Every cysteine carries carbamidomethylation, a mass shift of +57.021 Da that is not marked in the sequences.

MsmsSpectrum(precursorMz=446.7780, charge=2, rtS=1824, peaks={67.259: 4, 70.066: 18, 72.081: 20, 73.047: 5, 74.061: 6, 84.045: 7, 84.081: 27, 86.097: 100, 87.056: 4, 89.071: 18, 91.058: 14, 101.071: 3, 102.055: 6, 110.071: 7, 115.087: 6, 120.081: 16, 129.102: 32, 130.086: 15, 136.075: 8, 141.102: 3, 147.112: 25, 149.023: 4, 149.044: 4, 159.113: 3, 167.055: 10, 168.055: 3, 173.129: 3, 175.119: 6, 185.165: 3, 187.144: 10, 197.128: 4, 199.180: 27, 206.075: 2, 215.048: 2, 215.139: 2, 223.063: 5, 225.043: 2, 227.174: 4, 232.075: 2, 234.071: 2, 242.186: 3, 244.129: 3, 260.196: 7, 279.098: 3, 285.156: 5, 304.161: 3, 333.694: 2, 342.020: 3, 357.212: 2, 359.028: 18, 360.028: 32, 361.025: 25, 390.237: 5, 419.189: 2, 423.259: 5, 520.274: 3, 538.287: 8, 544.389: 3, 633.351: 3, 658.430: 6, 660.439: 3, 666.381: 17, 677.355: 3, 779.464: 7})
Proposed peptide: LLKDYLK (0.99)
Modifications: none
Chemical formula: C43H73N9O11
Precursor mass error: -1.7 ppm
Matched intensity: 48%
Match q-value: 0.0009
Source protein: threonine--tRNA ligase (TGGT1_300260, A0A125YPX4)
Organism: Toxoplasma gondii
Precursor neutral mass: 891.541 Da
Order not shown by the fragments: none
Peak labels:
84.081 Imm-K-NH3
86.097 Imm-L/I
129.102 y1-H2O
130.086 y1-NH3
136.075 Imm-Y
147.112 y1
199.180 a2
227.174 b2
242.186 y2-H2O
260.196 y2
333.694 y5^2+
357.212 internal LKD
390.237 y6^2+
423.259 y3
520.274 y4-H2O
538.287 y4
666.381 y5
779.464 y6

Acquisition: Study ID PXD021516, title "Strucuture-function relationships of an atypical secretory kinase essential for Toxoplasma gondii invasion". The biological material was derived from Toxoplasma gondii GT1. enzyme=trypsin. Measurements were performed with Q Exactive Plus as the instrument.